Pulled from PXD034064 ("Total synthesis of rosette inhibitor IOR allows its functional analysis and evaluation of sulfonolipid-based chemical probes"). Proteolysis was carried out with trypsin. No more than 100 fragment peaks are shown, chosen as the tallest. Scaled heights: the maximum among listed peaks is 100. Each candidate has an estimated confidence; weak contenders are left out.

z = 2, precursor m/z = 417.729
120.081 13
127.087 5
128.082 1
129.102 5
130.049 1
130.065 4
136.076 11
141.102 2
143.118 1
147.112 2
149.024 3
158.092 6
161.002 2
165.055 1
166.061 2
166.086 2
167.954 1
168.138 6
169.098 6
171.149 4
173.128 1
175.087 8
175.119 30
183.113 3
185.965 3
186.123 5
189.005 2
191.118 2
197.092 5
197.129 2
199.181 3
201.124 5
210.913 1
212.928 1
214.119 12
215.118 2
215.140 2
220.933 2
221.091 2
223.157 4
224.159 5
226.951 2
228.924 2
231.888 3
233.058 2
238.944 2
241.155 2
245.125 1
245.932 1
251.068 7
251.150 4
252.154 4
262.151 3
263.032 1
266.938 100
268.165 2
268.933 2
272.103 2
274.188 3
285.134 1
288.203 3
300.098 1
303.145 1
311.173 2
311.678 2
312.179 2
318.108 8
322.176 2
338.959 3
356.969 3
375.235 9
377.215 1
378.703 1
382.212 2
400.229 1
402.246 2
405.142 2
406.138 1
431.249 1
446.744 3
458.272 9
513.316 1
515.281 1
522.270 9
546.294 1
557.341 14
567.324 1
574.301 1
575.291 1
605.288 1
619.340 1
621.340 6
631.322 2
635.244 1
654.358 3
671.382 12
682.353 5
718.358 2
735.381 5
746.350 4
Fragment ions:
  175.119 y1 +R
  262.151 y2 +S
  375.235 y3 +L
  522.270 y4 +M(ox)
  621.340 y5 +V
  311.173 y5^2
  735.381 y6 +N
  214.119 b2 +VN
  158.092 y1-NH3
  245.125 y2-NH3
  458.272 y4-CH4SO
  557.341 y5-CH4SO
  671.382 y6-CH4SO
  718.358 y6-NH3
  197.092 b2-NH3
  186.123 a2
Call: VNVM(ox)LSR
Conf.: 0.99
Mods: oxidation on M4 | Chemical formula: C34H63N11O11S | Intensity explained: 28% | Bonds covered: 6 of 6 | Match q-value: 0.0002 | Precursor neutral mass: 833.443 Da | Residues the ladder does not order: none